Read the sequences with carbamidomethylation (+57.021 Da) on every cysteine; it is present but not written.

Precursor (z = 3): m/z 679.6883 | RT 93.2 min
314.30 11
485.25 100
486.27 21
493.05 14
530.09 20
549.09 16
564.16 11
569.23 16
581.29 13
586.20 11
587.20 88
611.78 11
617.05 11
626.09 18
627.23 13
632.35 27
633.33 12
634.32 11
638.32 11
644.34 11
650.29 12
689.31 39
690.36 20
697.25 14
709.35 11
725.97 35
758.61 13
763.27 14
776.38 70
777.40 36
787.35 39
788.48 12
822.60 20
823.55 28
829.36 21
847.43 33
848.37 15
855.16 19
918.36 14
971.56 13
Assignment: AK[+8.0142]EALELTDTGLLSGSEER[+10.0083] (prob. 0.90)
PTMs: a heavy SILAC label on K2 and a heavy SILAC label on R19 | Calculated mass: 2036.0392 Da | Mass error: +1.9 ppm | Intensity explained: 37% | Species: Homo sapiens
Marked peaks: [(530.09, "y4"), (569.23, "b11^2+ or y5-H2O"), (587.20, "y5"), (626.09, "b12^2+"), (632.35, "b6-H2O"), (633.33, "b6-H2O isotope"), (650.29, "b6"), (725.97, "b14^2+"), (763.27, "b7"), (787.35, "y7"), (788.48, "y7 isotope"), (847.43, "b8-NH3"), (848.37, "b8-NH3 isotope")]

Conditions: Species of origin: Homo sapiens. Sample details: strain: RPE-1; material: cell lysate; extract: GFP nanotrap immunoprecipitation; silac channels: GFP (light), GFP-SNX3 (medium), GFP-SNX12 (heavy). For digestion, trypsin was used. Fragmentation: CID; instrument: LTQ Orbitrap Velos. Fragment m/z values are accurate only to about 0.5.